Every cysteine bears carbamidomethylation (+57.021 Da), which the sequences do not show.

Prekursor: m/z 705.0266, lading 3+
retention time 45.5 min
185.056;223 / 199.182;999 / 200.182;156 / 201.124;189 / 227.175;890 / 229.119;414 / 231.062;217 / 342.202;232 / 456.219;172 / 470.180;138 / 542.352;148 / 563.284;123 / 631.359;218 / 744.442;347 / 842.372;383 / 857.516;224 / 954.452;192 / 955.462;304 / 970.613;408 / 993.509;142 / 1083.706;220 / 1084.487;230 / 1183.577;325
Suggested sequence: DDNENNDNVLLILHSFIK 0.90
PTMs: none; Molecular formula: C92H145N25O32; Bond coverage: 5 of 17; Order taken from the database: N3-V9, H14-K18
Ions assigned:
| m/z | ion |
|---|---|
| 231.062 | b2 |
| 542.352 | y9 2+ |
| 631.359 | y5 |
| 744.442 | y6 |
| 970.613 | y8 |
| 1083.706 | y9 |

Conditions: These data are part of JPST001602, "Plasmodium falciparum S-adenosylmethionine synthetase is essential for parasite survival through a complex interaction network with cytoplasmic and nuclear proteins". Proteolysis: trypsin. Spectra were acquired by HCD fragmentation.